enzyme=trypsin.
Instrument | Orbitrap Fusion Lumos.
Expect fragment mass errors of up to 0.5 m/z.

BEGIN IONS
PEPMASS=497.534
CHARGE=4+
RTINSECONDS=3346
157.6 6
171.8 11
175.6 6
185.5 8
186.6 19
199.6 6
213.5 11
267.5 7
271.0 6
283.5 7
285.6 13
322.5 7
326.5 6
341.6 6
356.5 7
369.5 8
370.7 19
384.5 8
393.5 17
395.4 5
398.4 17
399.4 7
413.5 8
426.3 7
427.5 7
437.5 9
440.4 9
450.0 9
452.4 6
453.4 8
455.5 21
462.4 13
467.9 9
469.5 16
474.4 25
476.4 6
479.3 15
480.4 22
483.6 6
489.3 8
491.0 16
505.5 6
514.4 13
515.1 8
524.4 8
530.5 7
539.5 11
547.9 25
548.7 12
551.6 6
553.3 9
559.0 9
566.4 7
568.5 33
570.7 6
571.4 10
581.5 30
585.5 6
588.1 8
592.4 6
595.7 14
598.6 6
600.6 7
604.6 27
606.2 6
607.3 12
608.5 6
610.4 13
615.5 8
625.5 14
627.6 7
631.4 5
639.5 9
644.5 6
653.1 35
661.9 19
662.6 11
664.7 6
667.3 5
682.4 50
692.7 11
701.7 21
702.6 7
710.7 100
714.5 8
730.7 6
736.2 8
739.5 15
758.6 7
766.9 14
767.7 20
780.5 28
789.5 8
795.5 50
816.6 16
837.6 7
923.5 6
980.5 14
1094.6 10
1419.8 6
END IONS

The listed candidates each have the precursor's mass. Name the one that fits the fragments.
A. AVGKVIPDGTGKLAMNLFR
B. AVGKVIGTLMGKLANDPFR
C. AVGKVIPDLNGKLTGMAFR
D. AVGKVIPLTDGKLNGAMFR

C (AVGKVIPDLNGKLTGMAFR).

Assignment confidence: confident
Marked peaks: 322.5 (y2+), 356.5 (b4+), 393.5 (y3+), 398.4 (y7++ or b12+++), 427.5 (a5+), 455.5 (b5+), 462.4 (y8++), 491.0 (y9++), 524.4 (y4+), 547.9 (y10++), 568.5 (b6+), 581.5 (y5+), 595.7 (y11-H2O++), 604.6 (y11++), 653.1 (y12-H2O++ or b13++), 661.9 (y12++), 682.4 (y6+), 701.7 (y13-H2O++), 710.7 (y13++), 766.9 (y14++), 780.5 (b8+), 795.5 (y7+), 816.6 (y15++), 923.5 (y8+), 980.5 (y9+), 1094.6 (y10+), 1419.8 (y13+)